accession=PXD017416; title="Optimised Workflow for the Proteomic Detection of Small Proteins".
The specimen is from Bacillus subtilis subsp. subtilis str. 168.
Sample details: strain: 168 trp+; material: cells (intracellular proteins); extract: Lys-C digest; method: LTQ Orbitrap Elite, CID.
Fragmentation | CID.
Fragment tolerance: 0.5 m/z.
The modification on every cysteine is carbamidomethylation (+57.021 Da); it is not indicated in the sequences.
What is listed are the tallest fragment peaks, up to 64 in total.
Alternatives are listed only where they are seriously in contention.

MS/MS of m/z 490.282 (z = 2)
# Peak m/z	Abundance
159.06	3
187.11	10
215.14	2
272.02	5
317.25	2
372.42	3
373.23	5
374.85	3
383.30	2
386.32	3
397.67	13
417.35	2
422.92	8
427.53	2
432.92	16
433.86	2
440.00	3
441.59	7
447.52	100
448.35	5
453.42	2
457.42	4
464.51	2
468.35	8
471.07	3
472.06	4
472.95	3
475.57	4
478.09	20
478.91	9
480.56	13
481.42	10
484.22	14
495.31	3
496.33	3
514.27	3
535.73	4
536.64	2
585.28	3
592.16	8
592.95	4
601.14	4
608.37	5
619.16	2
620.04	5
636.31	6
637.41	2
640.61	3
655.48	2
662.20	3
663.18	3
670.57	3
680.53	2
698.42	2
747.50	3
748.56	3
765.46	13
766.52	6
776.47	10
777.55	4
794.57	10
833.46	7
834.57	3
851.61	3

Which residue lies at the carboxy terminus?
That is lysine (K).

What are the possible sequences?
TIERYLGK
How sure: firm, 99%
Runners-up: -

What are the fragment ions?
187.11 -> a2 or y2-17, 215.14 -> b2, 317.25 -> y3, 747.50 -> y6-18, 765.46 -> y6, 766.52 -> y6 M+1, 776.47 -> b6, 777.55 -> b6 M+1, 833.46 -> b7, 834.57 -> b7 M+1

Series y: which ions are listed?
y3 and y6.

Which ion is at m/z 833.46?
That's b7 at m/z 833.46, in other words the first 7 residues (TIERYLG), charge 1+.